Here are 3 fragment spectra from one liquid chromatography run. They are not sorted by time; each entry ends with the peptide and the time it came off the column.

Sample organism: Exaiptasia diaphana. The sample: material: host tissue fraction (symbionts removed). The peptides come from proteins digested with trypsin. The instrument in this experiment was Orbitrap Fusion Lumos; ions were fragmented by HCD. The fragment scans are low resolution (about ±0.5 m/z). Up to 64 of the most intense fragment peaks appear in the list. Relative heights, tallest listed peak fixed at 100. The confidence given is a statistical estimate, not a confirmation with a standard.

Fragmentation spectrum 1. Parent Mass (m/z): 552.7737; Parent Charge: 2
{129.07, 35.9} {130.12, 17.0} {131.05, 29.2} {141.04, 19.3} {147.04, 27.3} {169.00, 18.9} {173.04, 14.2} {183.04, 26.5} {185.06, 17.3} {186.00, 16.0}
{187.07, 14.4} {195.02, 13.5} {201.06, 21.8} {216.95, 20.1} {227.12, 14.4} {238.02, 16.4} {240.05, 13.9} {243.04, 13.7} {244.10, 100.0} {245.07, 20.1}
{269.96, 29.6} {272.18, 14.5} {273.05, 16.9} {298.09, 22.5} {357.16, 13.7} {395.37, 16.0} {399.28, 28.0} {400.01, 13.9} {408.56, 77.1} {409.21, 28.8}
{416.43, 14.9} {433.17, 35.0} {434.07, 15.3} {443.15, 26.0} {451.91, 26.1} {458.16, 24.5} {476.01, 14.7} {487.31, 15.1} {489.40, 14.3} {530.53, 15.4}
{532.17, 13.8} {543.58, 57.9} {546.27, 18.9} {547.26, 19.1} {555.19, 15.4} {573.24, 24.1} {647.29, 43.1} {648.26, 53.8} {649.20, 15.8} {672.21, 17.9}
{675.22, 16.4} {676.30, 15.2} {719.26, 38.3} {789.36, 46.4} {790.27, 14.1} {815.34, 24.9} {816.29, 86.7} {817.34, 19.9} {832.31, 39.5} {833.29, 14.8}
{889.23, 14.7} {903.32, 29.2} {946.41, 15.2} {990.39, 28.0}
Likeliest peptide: (+57.02)-TNC(+57.02)VDTIPK
ID confidence: 0.85
Competing matches: anything else (0.15)
Peak labels:
  147.04 y1+
  244.10 y2+
  357.16 y3+
  458.16 y4+
  573.24 y5+
  672.21 y6+
  832.31 y7+
  946.41 y8+
  273.05 b2+
  433.17 b3+
  532.17 b4+
  647.29 b5+
  129.07 y1-H2O+
  227.12 y2-NH3+
  815.34 y7-NH3+
  131.05 a1+
  543.58 prec-H2O++
  833.29 y7+ iso1
Recorded at 29.4 min

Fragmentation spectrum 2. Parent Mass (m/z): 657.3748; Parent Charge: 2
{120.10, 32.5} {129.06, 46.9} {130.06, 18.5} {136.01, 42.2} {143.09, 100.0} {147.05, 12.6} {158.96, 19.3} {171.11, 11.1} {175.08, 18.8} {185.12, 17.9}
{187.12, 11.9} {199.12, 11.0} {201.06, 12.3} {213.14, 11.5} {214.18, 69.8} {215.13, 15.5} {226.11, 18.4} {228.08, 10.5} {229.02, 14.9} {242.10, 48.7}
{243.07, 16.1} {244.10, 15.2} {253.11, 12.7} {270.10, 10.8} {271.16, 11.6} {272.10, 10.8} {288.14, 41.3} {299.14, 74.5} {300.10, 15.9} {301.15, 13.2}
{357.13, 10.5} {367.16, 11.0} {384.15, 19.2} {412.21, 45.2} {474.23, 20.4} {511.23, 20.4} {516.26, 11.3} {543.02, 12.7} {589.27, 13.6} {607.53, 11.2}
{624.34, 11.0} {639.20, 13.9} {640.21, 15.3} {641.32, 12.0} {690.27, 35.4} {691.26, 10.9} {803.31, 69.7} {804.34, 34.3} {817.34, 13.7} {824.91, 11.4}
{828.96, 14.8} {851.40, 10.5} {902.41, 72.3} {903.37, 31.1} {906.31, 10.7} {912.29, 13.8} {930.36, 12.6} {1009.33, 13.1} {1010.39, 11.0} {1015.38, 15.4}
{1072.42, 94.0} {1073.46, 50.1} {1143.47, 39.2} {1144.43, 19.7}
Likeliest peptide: (+57.02)-LAGLVLTDADLR
ID confidence: 0.90
Peak labels:
  175.08 y1+
  288.14 y2+
  474.23 y4+
  589.27 y5+
  690.27 y6+
  803.31 y7+
  902.41 y8+
  1015.38 y9+
  1072.42 y10+
  1143.47 y11+
  171.11 b1+
  242.10 b2+
  299.14 b3+
  412.21 b4+
  511.23 b5+
  624.34 b6+
  270.10 y2-H2O+
  143.09 a1+
  214.18 a2+
  384.15 a4+
  271.16 a3+ or y2-NH3+
  691.26 y6+ iso1
  804.34 y7+ iso1
  903.37 y8+ iso1
  1073.46 y10+ iso1
  1144.43 y11+ iso1
Recorded at 70.6 min

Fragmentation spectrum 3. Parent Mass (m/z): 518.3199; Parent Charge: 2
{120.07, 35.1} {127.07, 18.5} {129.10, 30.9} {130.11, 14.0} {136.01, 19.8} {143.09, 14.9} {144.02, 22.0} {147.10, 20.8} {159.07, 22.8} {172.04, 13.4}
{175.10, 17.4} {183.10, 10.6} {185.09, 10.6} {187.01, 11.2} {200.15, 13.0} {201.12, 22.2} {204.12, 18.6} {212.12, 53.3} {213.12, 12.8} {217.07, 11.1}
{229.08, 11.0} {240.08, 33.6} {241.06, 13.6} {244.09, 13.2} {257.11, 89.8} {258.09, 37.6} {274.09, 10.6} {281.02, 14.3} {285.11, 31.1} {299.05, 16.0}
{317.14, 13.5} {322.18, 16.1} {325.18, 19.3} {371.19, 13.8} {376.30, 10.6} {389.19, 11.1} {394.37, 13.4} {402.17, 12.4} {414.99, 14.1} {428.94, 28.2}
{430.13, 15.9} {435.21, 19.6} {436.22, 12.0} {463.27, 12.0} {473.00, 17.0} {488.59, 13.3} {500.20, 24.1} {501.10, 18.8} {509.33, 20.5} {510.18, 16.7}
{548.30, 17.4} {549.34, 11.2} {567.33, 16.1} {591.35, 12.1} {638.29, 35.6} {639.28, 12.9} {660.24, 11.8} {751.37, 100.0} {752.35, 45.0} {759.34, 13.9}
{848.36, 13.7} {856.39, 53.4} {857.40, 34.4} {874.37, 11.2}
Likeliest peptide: (+57.02)-NILAHLLGK
ID confidence: 0.90
Peak labels:
  147.10 y1+
  204.12 y2+
  317.14 y3+
  567.33 y5+
  638.29 y6+
  751.37 y7+
  376.30 y7++
  172.04 b1+
  285.11 b2+
  129.10 y1-H2O+
  144.02 a1+
  257.11 a2+
  509.33 prec-H2O++
  639.28 y6+ iso1
  752.35 y7+ iso1
Recorded at 70.5 min